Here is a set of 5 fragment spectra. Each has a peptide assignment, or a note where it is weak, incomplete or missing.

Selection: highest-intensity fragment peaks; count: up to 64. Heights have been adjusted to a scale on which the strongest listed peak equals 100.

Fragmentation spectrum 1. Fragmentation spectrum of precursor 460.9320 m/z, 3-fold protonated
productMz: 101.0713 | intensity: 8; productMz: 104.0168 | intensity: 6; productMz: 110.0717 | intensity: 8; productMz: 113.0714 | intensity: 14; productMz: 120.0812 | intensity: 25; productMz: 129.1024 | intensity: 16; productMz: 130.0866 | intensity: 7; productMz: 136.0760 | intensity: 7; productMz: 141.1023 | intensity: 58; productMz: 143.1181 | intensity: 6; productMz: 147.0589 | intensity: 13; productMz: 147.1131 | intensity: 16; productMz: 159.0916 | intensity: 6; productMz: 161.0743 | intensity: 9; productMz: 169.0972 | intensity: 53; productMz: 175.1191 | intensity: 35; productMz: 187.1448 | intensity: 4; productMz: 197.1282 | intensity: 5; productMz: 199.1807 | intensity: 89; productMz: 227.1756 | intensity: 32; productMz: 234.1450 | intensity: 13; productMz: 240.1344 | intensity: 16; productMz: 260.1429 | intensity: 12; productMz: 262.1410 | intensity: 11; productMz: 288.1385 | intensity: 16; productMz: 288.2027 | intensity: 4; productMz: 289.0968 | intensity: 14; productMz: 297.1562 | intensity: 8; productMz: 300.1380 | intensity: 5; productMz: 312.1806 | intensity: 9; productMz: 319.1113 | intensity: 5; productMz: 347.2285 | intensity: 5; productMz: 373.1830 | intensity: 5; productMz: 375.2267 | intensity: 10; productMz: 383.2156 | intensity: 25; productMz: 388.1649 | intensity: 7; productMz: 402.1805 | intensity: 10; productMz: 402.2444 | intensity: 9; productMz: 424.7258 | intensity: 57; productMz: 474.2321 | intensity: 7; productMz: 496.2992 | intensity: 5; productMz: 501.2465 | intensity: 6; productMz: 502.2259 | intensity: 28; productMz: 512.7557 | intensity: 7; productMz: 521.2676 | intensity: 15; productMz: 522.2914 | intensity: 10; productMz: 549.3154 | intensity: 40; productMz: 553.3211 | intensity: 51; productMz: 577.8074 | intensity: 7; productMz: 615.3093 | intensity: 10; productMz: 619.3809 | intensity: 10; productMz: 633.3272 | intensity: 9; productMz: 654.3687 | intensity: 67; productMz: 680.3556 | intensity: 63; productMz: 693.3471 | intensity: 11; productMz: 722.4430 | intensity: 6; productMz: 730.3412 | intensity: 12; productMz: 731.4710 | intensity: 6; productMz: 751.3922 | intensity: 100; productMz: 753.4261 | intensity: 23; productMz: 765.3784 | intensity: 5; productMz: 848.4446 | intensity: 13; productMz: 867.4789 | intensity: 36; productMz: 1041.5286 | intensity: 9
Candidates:
* LIIC(pam)NVTGIAHR (confidence 0.75)
Annotation: 199.18 is a2, 654.37 is y6, 553.32 is y5, 867.48 is y8, 175.12 is y1, 227.18 is b2, 383.22 is y3, 521.27 is y9²⁺, 402.18 is internal IC(pam)N, 1041.53 is y9, 312.18 is y2, 110.07 is H immonium, 512.76 is y9-NH3²⁺, 388.16 is internal C(pam)NV, 577.81 is y10²⁺, 501.25 is internal IC(pam)NV, 496.30 is y4

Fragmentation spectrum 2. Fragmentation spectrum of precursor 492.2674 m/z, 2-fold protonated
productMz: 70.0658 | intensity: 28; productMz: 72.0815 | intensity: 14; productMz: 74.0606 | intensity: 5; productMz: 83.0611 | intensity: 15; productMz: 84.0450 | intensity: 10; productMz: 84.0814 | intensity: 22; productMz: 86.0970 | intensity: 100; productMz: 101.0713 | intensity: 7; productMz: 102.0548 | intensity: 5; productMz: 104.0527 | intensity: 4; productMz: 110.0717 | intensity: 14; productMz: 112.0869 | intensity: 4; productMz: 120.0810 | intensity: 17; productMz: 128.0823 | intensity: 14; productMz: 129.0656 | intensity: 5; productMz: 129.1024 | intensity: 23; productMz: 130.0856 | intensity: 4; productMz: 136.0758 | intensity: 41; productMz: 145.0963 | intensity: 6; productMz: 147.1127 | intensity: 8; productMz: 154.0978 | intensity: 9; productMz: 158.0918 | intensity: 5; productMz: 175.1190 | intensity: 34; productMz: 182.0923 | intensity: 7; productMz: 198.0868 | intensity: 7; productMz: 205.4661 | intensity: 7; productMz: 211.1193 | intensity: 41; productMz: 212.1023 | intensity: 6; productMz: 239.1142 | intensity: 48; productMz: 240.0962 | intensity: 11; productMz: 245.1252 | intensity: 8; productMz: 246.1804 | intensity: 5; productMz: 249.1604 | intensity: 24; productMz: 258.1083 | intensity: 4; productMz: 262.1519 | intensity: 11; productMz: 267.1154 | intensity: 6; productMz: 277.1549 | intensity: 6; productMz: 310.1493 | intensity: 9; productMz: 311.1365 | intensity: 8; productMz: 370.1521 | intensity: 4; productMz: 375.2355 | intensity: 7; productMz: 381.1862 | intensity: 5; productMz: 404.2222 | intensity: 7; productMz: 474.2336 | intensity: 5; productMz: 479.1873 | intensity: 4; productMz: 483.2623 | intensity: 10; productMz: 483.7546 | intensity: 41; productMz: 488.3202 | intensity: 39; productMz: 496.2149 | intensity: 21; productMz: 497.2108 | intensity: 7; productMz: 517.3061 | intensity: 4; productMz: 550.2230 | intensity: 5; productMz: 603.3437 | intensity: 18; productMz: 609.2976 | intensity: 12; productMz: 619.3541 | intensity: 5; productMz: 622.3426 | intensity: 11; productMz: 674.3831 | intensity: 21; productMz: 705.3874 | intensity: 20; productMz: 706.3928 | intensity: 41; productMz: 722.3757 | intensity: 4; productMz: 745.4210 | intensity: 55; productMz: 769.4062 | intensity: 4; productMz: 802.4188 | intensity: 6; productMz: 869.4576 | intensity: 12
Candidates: no confident match

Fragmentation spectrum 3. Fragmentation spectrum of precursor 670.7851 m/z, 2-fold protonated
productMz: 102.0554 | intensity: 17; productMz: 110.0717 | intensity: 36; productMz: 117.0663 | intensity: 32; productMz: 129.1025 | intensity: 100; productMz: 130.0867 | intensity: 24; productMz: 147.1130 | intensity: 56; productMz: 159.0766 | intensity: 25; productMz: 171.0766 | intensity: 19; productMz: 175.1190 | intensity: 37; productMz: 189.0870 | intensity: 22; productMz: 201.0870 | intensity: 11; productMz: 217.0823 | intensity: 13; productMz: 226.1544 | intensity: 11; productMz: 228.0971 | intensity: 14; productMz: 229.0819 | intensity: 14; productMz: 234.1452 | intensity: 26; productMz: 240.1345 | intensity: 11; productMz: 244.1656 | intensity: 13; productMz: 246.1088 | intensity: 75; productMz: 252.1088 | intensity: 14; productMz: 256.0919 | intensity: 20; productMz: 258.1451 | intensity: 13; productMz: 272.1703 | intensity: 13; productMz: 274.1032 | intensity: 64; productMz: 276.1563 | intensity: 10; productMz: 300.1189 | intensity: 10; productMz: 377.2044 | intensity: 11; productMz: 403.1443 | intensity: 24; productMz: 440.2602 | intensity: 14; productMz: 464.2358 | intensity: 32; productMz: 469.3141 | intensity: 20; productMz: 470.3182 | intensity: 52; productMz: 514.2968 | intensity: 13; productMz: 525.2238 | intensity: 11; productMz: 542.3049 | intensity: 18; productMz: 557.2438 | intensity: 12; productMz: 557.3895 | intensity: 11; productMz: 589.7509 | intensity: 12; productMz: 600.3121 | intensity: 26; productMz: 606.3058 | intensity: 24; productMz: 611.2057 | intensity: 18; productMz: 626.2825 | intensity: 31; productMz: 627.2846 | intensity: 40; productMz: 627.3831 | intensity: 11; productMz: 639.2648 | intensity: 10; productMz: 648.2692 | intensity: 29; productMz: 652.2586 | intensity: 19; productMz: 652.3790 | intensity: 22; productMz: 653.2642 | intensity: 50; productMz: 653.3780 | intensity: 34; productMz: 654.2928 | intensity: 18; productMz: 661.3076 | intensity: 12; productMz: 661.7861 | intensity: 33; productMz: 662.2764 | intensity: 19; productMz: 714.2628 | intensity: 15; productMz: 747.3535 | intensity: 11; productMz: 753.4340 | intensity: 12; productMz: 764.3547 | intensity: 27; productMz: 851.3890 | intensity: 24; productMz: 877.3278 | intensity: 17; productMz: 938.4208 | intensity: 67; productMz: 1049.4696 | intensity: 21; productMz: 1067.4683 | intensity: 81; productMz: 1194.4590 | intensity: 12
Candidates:
* (cam)-SEESSHYSTEK (confidence 0.45)
* SE(cam)ESSHYSTEK (confidence 0.25)
Too few site-determining ions to place the modification firmly.
Annotation for the leading candidate: 129.10 is y1-H2O, 1067.47 is y9, 246.11 is a2, 938.42 is y8, 274.10 is b2, 147.11 is y1, 110.07 is H immonium, 661.79 is p-H2O²⁺, 464.24 is y4, 117.07 is a1, 764.35 is y6, 403.14 is b3, 851.39 is y7, 130.09 is y1-NH3, 189.09 is internal ST, 1049.47 is y9-H2O, 256.09 is b2-H2O, 171.08 is internal ST-H2O, 662.28 is p-NH3²⁺, 102.06 is E immonium, 877.33 is b7, 714.26 is b6, 217.08 is internal ES, 258.15 is y2-H2O, 1194.46 is b10, 589.75 is y10-H2O²⁺, 377.20 is y3, 525.22 is y9-H2O²⁺, 276.16 is y2

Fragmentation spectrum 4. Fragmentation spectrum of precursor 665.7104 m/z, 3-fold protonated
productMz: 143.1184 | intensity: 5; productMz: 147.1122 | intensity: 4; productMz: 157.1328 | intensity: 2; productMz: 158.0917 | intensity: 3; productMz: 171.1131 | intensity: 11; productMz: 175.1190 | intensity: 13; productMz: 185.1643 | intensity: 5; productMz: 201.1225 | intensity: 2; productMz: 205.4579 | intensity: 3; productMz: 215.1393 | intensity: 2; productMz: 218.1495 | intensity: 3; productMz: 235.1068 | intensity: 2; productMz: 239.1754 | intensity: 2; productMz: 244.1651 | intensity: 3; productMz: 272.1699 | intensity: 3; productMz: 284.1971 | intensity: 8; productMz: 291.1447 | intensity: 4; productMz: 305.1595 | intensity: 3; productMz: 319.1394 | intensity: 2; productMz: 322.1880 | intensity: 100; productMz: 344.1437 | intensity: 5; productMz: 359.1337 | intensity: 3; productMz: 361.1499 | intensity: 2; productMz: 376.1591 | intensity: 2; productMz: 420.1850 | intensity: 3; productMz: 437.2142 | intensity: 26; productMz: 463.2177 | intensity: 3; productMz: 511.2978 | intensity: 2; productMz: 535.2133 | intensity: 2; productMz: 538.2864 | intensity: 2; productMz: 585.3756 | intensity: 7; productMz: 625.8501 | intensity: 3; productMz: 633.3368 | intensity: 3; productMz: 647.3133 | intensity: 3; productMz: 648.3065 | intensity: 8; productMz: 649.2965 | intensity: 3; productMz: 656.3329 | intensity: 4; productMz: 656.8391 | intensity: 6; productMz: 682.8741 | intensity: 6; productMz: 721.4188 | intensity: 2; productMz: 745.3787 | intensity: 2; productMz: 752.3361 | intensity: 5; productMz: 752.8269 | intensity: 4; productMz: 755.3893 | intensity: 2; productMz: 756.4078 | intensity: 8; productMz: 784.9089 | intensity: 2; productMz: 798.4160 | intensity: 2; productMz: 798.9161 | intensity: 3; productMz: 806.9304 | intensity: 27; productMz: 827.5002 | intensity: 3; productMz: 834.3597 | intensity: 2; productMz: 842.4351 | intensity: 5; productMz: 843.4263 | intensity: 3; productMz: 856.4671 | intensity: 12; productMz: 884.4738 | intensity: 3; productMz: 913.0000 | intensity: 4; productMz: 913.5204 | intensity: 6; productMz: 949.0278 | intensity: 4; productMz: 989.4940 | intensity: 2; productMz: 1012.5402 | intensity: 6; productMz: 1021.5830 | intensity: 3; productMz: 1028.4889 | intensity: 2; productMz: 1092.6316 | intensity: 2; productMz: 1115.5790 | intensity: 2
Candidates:
* VALVTFNSAAH(cam)NKPSLIR (confidence 0.85)
Calculated monoisotopic mass: 1994.1061 Da
Mass error: +1.6 ppm
Taxon: Homo sapiens
Annotation: 806.93 is y14²⁺, 175.12 is y1, 856.47 is y15²⁺, 171.11 is b2, 756.41 is y13²⁺, 284.20 is b3, 585.38 is y5, 682.87 is y12²⁺, 143.12 is a2, 913.00 is y16²⁺, 798.92 is y14-NH3²⁺+i, 158.09 is y1-NH3, 1021.58 is y8, 625.85 is y11²⁺, 827.50 is y7, 420.19 is internal FNSA, 798.42 is y14-NH3²⁺, 1092.63 is y9, 511.30 is y8²⁺

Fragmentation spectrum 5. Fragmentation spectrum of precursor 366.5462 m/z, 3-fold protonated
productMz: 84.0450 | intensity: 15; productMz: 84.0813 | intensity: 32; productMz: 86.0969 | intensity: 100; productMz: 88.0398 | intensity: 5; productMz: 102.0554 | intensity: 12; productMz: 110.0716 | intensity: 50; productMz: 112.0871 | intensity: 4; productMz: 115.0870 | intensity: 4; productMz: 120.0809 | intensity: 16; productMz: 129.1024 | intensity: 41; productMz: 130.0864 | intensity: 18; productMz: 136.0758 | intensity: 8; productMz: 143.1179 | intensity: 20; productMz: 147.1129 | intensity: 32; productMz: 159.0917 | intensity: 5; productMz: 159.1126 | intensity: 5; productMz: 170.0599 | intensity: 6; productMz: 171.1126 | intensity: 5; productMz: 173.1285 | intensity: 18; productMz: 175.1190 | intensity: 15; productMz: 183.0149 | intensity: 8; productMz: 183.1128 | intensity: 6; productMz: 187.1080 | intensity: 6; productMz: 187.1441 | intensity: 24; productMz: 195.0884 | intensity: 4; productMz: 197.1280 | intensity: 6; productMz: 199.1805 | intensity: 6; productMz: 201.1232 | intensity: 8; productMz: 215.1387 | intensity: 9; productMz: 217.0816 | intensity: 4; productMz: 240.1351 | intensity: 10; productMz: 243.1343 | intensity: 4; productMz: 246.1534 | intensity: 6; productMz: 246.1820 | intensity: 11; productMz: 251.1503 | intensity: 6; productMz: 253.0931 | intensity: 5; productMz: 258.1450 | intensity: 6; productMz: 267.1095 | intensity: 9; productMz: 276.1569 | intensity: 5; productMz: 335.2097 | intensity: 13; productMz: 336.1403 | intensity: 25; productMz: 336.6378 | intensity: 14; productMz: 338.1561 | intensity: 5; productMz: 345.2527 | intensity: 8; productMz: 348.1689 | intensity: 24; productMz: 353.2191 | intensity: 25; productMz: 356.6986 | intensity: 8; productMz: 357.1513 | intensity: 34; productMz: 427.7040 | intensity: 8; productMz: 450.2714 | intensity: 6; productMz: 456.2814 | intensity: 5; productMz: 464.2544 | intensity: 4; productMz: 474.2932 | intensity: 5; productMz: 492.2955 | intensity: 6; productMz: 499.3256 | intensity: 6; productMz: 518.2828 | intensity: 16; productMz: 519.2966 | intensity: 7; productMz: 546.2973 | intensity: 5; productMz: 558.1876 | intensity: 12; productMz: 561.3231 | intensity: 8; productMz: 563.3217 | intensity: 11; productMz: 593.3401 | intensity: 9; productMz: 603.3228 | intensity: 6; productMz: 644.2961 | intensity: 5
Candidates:
* (pyro)-EKLPSSEVVK (confidence 0.25)
Annotation: 86.10 is L/I immonium, 129.10 is y1-H2O, 147.11 is y1, 84.08 is K-NH3 immonium, 353.22 is b3, 130.09 is y1-NH3, 173.13 is y3²⁺, 84.05 is a1, 335.21 is b3-H2O, 102.06 is E immonium, 246.18 is y2, 240.14 is b2, 345.25 is y3, 561.32 is y5, 519.30 is b5-H2O, 450.27 is b4, 456.28 is y4-H2O, 474.29 is y4

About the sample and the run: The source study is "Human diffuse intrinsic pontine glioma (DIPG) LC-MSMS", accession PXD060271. Taxonomy: Homo sapiens. The study examines how H3.3K27M oncohistones drive CREB5/ID1 expression to sustain stem-like states in diffuse intrinsic pontine glioma (DIPG) cells, and how CREB5 works with the chromatin remodeler BRG1. This dataset is an anti-Flag immunoprecipitation mass spectrometry experiment in DIPG cells, comparing a Flag-tagged bait with an empty vector control. Conditions of this sample: material: cells; extract: anti-Flag immunoprecipitation. Proteins were subjected to digestion with trypsin. Note that the data were acquired on Q Exactive HF with HCD fragmentation.